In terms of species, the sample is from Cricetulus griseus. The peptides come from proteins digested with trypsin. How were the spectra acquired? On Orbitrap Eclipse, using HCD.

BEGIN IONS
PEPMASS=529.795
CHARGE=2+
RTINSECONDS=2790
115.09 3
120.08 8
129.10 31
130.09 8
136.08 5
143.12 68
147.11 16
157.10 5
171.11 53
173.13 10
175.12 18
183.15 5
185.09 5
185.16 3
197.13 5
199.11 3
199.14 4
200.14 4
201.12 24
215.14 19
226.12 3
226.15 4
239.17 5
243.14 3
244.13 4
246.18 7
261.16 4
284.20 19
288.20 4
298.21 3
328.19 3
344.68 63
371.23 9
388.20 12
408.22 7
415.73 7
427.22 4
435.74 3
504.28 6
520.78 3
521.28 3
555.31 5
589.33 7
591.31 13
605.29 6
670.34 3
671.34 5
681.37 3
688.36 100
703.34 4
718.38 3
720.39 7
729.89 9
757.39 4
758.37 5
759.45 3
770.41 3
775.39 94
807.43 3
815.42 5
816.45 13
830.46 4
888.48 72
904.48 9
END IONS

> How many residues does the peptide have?
A total of 10 residues.

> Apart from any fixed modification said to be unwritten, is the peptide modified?
Modifications to report: none.

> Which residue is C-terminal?
The residue is arginine (R).

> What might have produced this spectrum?
AVISPSTVER (prob. 0.99)

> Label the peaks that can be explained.
143.12: a_2
157.10: internal SP-CO
171.11: b_2
173.13: internal IS-CO
175.12: y_1
185.09: internal SP
201.12: internal IS
284.20: b_3
344.68: y_6²⁺
371.23: b_4
388.20: y_7²⁺
435.74: y_8-H2O²⁺
504.28: y_4
520.78: p-H2O²⁺
521.28: p-NH3²⁺
555.31: b_6
591.31: y_5
671.34: y_6-NH3
688.36: y_6
757.39: y_7-H2O
758.37: y_7-NH3
775.39: y_7
888.48: y_8

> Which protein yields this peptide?
NADH dehydrogenase [ubiquinone] 1 beta subcomplex subunit 11, mitochondrial (NDUFB11, Q6DQX6), residues 34 to 43.

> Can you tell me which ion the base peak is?
For m/z 688.36, the assignment is y_6: the last 6 residues (PSTVER), charge 1+.